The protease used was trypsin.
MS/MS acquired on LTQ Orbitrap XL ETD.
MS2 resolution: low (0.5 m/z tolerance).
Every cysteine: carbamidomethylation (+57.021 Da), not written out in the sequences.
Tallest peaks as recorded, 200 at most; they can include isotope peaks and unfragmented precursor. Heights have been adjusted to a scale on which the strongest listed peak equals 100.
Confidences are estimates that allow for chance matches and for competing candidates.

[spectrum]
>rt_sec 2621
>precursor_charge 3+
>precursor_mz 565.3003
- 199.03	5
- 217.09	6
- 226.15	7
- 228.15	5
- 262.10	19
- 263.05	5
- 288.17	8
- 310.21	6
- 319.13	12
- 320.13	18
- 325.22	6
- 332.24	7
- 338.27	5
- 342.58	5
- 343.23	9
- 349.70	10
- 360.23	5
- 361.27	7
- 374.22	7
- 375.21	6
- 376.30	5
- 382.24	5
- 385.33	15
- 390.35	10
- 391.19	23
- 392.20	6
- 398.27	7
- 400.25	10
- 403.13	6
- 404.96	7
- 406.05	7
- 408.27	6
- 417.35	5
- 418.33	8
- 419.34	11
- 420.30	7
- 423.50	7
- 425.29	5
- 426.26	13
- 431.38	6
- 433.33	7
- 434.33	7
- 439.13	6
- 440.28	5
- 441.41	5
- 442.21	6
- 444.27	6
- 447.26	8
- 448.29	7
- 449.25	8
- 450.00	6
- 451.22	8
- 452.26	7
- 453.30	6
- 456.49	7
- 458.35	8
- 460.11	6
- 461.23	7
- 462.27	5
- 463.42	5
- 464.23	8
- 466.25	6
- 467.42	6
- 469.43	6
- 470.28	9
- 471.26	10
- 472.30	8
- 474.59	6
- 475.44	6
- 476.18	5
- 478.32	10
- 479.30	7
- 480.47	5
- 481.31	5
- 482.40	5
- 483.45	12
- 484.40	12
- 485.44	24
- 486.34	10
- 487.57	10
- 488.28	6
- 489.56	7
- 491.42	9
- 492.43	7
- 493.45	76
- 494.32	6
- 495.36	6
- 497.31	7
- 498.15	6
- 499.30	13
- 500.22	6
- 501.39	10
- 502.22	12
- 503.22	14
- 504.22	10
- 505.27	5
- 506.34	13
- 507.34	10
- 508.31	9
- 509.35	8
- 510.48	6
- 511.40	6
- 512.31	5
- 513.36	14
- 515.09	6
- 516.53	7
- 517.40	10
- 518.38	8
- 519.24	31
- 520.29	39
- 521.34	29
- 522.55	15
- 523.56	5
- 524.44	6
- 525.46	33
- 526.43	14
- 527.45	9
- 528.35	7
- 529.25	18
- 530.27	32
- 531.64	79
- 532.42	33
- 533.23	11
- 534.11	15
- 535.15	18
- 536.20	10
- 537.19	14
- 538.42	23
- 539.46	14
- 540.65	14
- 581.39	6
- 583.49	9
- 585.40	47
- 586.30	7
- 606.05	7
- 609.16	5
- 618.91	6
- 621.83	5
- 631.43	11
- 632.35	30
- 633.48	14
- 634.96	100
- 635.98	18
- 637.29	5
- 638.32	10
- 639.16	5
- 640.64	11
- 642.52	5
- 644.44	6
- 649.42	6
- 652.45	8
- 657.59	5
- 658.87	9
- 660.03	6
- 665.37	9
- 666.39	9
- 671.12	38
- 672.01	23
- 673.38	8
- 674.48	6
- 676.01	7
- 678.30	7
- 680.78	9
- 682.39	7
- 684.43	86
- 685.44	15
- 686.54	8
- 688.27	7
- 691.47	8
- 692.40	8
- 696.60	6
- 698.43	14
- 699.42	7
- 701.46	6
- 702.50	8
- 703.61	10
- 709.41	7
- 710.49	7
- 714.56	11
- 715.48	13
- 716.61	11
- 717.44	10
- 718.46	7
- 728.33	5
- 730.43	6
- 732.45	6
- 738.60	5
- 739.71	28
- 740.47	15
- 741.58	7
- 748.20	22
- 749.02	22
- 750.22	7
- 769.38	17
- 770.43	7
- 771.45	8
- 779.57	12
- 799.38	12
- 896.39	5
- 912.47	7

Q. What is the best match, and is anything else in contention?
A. TPQVVAESLHLQESR
P(correct): 99%

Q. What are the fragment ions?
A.
* 262.10 = y2
* 391.19 = y3
* 519.24 = y4
* 632.35 = y5
* 769.38 = y6
* 485.44 = y8++
* 585.40 = y10++
* 634.96 = y11++
* 684.43 = y12++
* 426.26 = b4
* 652.45 = b12++
* 502.22 = y4-NH3
* 531.64 = b10++ or y14+++
* 392.20 = y3 13C
* 633.48 = y5 13C
* 770.43 = y6 13C